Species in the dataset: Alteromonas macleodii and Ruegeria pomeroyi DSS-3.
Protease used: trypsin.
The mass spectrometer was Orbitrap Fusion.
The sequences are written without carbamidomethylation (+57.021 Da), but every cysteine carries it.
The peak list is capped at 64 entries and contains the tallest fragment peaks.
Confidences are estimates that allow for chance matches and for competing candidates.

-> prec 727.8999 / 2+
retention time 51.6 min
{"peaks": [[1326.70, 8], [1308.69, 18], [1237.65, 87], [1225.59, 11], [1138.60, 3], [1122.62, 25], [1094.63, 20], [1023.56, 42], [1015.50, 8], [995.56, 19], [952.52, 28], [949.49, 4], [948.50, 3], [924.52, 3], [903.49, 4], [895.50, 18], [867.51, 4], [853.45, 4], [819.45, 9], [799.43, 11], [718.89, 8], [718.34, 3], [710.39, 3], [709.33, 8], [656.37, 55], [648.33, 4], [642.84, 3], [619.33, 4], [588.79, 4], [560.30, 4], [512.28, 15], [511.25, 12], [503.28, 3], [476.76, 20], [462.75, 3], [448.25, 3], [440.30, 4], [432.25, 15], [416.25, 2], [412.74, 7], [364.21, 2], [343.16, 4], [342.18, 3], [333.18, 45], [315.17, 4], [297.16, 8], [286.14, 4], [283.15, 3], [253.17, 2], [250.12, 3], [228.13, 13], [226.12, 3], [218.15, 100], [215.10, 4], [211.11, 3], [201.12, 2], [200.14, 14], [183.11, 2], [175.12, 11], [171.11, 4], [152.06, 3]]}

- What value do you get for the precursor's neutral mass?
  Neutral mass = 2 × (m/z − 1.00728) = 1453.785 Da.

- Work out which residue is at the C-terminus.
  Lysine, written K.

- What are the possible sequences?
  VALRTDAPAGAVDAK
How sure: very strong, 99%

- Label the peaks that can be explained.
  b2 = 171.11 | y2-H2O = 200.14 | y2-NH3 = 201.12 | internal VD = 215.10 | y2 = 218.15 | internal PAG = 226.12 | internal AVD = 286.14 | internal APAG = 297.16 | y3-H2O = 315.17 | y3 = 333.18 | internal GAVD = 343.16 | b7(2+) = 364.21 | b8(2+) = 412.74 | y4 = 432.25 | b4 = 440.30 | b9(2+) = 448.25 | b10(2+) = 476.76 | y5 = 503.28 | internal PAGAVD = 511.25 | b11(2+) = 512.28 | y6 = 560.30 | b13(2+) = 619.33 | y13(2+) = 642.84 | b6 = 656.37 | b7-NH3 = 710.39 | prec-H2O(2+) = 718.89 | y9 = 799.43 | a9 = 867.51 | b9 = 895.50 | a10 = 924.52 | b10 = 952.52 | a11 = 995.56 | y11 = 1015.50 | b11 = 1023.56 | a12 = 1094.63 | b12 = 1122.62 | b13 = 1237.65 | b14 = 1308.69
Probable second peptide in the scan: VQNYEGVCISRK (2+, m/z 726.87): b2 = 228.13 | b3 = 342.18 | y7 = 819.45 | y8 = 948.50 | y10 = 1225.59